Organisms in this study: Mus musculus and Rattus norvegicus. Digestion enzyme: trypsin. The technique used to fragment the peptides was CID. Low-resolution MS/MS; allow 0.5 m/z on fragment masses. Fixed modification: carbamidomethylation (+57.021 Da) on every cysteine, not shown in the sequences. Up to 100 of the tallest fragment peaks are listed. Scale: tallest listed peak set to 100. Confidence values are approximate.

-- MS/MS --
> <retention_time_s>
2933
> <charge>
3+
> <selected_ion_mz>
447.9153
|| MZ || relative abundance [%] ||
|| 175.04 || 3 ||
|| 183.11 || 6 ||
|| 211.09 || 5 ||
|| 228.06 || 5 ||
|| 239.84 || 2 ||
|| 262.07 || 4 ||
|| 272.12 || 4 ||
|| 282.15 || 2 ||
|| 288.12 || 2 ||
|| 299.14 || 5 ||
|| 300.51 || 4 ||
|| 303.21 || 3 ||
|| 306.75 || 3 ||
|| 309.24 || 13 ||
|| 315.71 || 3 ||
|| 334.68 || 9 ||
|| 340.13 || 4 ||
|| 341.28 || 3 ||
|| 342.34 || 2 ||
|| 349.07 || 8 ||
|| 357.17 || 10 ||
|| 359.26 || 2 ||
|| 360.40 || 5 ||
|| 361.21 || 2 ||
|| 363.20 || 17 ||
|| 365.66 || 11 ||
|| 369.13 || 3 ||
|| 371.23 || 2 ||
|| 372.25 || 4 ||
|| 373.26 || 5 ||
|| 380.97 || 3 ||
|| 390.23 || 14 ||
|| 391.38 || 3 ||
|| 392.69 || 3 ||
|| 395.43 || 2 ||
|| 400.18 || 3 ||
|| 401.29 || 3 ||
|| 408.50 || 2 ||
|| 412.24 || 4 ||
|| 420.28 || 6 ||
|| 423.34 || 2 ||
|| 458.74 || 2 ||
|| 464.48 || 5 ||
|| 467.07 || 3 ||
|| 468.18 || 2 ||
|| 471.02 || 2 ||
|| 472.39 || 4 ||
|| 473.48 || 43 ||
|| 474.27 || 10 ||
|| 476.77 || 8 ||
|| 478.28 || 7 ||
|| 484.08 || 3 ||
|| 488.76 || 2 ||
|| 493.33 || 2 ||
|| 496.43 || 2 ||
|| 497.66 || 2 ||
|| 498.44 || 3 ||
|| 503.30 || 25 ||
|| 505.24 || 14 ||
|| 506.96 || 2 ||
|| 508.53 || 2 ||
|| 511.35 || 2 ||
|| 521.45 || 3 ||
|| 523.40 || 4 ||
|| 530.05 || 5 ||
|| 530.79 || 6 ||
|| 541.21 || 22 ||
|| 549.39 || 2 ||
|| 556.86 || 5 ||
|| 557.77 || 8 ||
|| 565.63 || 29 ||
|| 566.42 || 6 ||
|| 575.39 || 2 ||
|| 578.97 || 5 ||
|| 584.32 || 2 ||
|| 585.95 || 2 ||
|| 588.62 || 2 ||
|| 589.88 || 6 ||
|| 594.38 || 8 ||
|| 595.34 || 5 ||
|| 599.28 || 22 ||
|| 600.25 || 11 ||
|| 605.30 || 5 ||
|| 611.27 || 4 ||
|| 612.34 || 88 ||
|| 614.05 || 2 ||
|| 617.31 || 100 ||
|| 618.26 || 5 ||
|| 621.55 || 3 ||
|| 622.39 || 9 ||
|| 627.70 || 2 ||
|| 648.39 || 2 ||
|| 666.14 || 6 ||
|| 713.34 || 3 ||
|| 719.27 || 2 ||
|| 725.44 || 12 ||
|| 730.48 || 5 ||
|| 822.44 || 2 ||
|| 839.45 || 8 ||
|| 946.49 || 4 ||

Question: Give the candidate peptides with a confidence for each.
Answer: VQIAEAINLQDK
Assignment confidence: 99%
Also possible: -

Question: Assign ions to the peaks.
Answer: 262.07 is y(2), 390.23 is y(3), 503.30 is y(4), 617.31 is y(5), 309.24 is y(5)(2+), 730.48 is y(6), 365.66 is y(6)(2+), 228.06 is b(2), 412.24 is b(4), 541.21 is b(5), 612.34 is b(6), 725.44 is b(7), 363.20 is b(7)(2+), 839.45 is b(8), 476.77 is b(9)(2+), 599.28 is y(5)-H2O, 357.17 is y(6)-NH3(2+) or y(6)-H2O(2+), 391.38 is y(3) M+1, 600.25 is y(5)-H2O M+1, 618.26 is y(5) M+1